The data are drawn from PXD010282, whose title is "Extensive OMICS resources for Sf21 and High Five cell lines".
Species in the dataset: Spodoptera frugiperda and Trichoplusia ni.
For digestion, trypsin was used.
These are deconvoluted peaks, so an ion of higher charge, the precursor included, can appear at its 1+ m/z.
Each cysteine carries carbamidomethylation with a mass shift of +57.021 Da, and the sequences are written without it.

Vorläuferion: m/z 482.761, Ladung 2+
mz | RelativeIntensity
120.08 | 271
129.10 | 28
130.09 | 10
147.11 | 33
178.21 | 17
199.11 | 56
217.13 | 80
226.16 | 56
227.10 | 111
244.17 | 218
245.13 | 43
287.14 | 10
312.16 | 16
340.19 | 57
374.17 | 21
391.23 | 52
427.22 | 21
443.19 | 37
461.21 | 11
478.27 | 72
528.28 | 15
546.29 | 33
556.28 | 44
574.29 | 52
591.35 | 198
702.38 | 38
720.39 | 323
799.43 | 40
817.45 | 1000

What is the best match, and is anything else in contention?
FPELSFPK (prob. 0.99)

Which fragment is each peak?
m/z 147.11: y1
m/z 244.17: y2
m/z 391.23: y3
m/z 478.27: y4
m/z 591.35: y5
m/z 720.39: y6
m/z 817.45: y7
m/z 245.13: b2
m/z 374.17: b3
m/z 574.29: b5
m/z 129.10: y1-H2O
m/z 130.09: y1-NH3
m/z 226.16: y2-H2O
m/z 702.38: y6-H2O
m/z 799.43: y7-H2O
m/z 556.28: b5-H2O
m/z 217.13: a2
m/z 546.29: a5
m/z 199.11: int(PE-CO)
m/z 227.10: int(PE)
m/z 340.19: int(PEL)
m/z 427.22: int(PELS)
m/z 120.08: immonium F

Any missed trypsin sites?
No, none.

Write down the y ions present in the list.
y1, y2, y3, y4, y5, y6 and y7.

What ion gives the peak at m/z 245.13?
m/z: 245.13 | Ion: b2 | Description: the first 2 residues (FP), charge 1+